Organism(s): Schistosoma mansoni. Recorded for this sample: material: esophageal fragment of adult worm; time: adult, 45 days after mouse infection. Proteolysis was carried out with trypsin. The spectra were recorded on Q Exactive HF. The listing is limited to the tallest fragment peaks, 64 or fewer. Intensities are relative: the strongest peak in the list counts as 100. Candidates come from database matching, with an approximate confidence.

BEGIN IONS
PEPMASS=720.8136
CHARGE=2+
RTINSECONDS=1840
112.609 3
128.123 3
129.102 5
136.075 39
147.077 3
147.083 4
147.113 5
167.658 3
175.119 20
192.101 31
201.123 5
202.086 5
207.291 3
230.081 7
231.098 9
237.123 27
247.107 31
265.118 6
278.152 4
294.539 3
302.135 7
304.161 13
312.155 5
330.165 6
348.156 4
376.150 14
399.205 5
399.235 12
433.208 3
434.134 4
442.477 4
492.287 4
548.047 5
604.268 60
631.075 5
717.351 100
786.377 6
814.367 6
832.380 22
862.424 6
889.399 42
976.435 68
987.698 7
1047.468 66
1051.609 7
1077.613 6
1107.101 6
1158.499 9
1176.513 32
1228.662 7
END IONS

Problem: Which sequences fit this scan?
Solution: YTEASGN[Deamidated]LGNEER
Estimated probability: 0.99
Runners-up: n/a

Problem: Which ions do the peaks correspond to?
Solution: 175.119: y1; 304.161: y2; 433.208: y3; 604.268: y5; 717.351: y6; 832.380: y7; 889.399: y8; 976.435: y9; 1047.468: y10; 1176.513: y11; 265.118: b2; 814.367: y7-H2O; 1158.499: y11-H2O; 247.107: b2-H2O; 376.150: b3-H2O; 237.123: a2; 231.098: TE internal; 302.135: TEA internal; 136.075: Y immonium

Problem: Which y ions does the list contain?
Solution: y1, y2, y3, y5, y6, y7, y8, y9, y10 and y11.